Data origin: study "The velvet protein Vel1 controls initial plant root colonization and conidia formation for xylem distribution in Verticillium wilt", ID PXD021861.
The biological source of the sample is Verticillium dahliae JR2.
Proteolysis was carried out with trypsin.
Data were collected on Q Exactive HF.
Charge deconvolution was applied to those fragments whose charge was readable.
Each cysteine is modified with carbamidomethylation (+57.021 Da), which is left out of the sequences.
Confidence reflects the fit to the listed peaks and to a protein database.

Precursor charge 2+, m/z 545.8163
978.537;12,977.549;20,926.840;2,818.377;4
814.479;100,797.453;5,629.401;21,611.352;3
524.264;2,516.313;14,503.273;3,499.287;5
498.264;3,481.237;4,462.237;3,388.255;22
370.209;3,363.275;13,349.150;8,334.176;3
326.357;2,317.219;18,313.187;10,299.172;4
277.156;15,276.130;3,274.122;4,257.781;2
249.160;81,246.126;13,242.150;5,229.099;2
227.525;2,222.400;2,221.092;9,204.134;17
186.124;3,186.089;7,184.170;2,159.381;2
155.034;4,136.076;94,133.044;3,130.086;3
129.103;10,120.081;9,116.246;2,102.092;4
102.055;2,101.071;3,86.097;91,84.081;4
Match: IYGQLQALGK - 0.99
Mods: none
Theoretical neutral mass: 1089.6182 Da
Mass error: -0.2 ppm
Bond coverage: 8 of 9
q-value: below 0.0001
From protein: 2-methylcitrate dehydratase (BJF96_g2547, A0A444RX95)
Position in protein: 373-382
Neutral mass: 1089.618 Da
Labelled peaks:
imm K-17: 84.081
imm L/I: 86.097
imm Q: 101.071
y1-18: 129.103
y1-17: 130.086
imm Y: 136.076
internal GQ: 186.089
y2-18: 186.124
y2: 204.134
internal YG: 221.092
internal QL: 242.150
a2: 249.160
b2: 277.156
internal GQL: 299.172
internal LQA: 313.187
y3: 317.219
b3: 334.176
internal YGQ: 349.150
internal QLQ: 370.209
y4: 388.255
b4: 462.237
y5-17: 499.287
y5: 516.313
y6: 629.401
y8-17: 797.453
y8: 814.479
y9: 977.549